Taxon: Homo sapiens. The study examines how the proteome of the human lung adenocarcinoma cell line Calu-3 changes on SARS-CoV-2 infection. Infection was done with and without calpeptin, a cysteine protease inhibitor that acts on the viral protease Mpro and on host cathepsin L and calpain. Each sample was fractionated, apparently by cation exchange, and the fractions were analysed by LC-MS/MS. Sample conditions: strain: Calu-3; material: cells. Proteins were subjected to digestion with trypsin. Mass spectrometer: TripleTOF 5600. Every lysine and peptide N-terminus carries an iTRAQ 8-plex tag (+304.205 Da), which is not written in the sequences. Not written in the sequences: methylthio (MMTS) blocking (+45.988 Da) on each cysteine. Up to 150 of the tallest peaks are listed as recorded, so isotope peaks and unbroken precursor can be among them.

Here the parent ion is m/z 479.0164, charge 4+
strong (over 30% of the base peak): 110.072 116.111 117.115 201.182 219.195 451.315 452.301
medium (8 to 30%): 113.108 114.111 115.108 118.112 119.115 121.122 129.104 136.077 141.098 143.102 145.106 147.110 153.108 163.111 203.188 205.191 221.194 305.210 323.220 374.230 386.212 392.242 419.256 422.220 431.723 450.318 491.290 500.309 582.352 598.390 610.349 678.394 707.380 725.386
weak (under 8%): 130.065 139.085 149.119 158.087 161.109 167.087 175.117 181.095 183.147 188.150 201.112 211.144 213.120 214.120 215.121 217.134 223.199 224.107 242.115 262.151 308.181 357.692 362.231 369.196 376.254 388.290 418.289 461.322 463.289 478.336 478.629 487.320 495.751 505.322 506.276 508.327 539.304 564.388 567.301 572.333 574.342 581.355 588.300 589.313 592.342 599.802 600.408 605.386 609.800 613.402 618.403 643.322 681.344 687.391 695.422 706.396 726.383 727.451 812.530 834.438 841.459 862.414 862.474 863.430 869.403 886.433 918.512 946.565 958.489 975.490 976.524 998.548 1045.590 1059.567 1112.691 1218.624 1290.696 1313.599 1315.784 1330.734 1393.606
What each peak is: immonium H (110.072), tag reporter (113.108), tag reporter (114.111), tag reporter (115.108), tag reporter (116.111), tag reporter (117.115), tag reporter (118.112), tag reporter (119.115), tag reporter (121.122), intact tag (305.210), b4 2+ (357.692), b1 (419.256), b5 2+ (422.220), y1 (451.315), b6 2+ (495.751), b2 (506.276), y2 (582.352), b8 2+ (609.800), b8 (1218.624)
Ranking:
1) NSHAEFLDIMK (firm)
Molecular formula: C71[13C]14H137N21[15N]2O24S; Monoisotopic mass: 1912.0338 Da; Error: +1.4 ppm; Share of listed intensity explained: 35%; Taxon: Homo sapiens; Neutral mass: 1912.036 Da; Order not fixed by the main ion series: H3-A4, L7-D8